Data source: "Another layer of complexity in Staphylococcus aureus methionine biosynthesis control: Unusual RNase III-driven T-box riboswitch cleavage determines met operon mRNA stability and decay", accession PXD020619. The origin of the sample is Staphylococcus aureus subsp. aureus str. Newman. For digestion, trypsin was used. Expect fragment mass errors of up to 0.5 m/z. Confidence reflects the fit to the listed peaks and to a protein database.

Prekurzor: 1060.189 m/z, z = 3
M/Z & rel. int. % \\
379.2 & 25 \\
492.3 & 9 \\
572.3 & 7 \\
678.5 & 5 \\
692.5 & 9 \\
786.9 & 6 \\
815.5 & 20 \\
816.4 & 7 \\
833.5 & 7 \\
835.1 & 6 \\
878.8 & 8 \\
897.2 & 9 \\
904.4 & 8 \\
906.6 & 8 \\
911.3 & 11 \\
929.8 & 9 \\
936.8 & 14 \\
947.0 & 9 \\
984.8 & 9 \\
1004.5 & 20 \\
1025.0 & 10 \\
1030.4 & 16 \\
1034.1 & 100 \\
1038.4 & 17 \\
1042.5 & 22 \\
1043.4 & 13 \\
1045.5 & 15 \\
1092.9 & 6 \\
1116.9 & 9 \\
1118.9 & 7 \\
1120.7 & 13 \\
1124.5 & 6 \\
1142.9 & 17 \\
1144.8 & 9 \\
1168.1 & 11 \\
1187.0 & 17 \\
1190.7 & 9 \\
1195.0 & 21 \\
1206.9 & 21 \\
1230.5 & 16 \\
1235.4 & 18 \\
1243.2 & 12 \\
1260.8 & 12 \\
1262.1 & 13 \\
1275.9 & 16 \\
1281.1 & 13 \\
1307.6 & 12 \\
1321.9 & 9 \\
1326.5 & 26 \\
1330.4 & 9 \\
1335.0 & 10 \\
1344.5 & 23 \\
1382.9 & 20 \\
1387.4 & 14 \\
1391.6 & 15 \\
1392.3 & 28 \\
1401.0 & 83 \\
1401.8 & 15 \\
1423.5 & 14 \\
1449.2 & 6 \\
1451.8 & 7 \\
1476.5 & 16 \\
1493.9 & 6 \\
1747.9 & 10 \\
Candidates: {"TTMASFQGAFEK[Label:13C(6)15N(2)]PQFTYDDVDVSLIPPR[Label:13C(6)15N(4)]": "99%"}
Monoisotopic mass: 3177.5448 Da
Cleavages seen: 12 of 27
Protein: succinate dehydrogenase (sdhA, A0A0H3K851)
Residues: 548-575
Protein's organism: Staphylococcus aureus
Observed mass: 3177.545 Da
Residues whose order the peaks leave open: T1-M3, A4-Q7, G8-A9, P13-D18, D19-V20, S23-I25, P27-R28
Peak assignments:
1401.0 b25^2
379.2 y3
1344.5 y23^2 or b24^2
1042.5 b10
1195.0 b21^2
1206.9 y21^2
1004.5 y17^2
1142.9 y19^2
1030.4 b18^2
1391.6 b25-18^2
936.8 y16^2
1423.5 y25^2
1043.4 b10 13C
1120.7 y10
1307.6 b12
692.5 y6
492.3 y4 or b5
906.6 y8
1449.2 b26^2